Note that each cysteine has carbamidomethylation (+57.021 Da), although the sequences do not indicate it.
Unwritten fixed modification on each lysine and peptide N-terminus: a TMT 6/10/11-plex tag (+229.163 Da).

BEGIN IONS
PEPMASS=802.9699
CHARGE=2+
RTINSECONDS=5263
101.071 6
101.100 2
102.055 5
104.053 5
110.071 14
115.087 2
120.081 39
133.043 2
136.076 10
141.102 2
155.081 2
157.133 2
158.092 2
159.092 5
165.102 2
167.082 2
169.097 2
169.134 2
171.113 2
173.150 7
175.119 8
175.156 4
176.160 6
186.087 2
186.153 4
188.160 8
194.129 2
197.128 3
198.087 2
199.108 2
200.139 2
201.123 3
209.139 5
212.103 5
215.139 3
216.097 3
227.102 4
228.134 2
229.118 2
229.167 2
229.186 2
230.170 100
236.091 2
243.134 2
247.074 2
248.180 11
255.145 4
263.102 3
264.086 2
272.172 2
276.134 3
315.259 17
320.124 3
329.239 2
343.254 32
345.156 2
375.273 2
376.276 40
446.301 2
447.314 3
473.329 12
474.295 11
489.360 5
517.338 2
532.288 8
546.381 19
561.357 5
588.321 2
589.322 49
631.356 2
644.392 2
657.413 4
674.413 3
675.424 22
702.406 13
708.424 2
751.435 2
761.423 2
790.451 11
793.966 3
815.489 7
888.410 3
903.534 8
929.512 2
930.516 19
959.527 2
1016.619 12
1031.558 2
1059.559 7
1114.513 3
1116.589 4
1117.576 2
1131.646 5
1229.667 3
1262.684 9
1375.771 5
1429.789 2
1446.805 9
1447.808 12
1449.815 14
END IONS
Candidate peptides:
* LMDLLDEGLK	0.99
Formula: C66[13C]8H127N13[15N]2O21S | Theoretical neutral mass: 1603.9261 Da | Mass error: -0.5 ppm | Explained intensity: 58% | Bonds covered: 9 of 9 | Protein: Arginine--tRNA ligase, cytoplasmic (RARS1, A0A669BY94) | Location: 466-475 | Taxon: Oreochromis niloticus | Observed mass: 1603.925 Da
What each peak is:
| m/z | ion |
|---|---|
| 376.276 | y1 |
| 489.360 | y2 |
| 546.381 | y3 |
| 675.424 | y4 |
| 790.451 | y5 |
| 903.534 | y6 |
| 1016.619 | y7 |
| 1131.646 | y8 |
| 1262.684 | y9 |
| 343.254 | b1 |
| 474.295 | b2 |
| 589.322 | b3 |
| 702.406 | b4 |
| 815.489 | b5 |
| 930.516 | b6 |
| 1059.559 | b7 |
| 1116.589 | b8 |
| 1229.667 | b9 |
| 657.413 | y4-H2O |
| 315.259 | a1 |
| 446.301 | a2 |
| 674.413 | a4 |
| 1031.558 | a7 |
| 793.966 | precursor-H2O²⁺ |
| 171.113 | int GL |
| 201.123 | int DL-CO |
| 229.118 | int DL |
| 247.074 | int MD |
| 102.055 | Imm-E |
| 104.053 | Imm-M |
| 230.170 | whole tag |

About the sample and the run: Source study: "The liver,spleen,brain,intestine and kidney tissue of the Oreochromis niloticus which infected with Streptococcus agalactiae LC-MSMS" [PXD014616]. Derived from Oreochromis niloticus niloticus. Experimental condition: fraction: 10. Proteins were cut into peptides with trypsin. For these measurements the instrument was Q Exactive and fragmentation was done by HCD.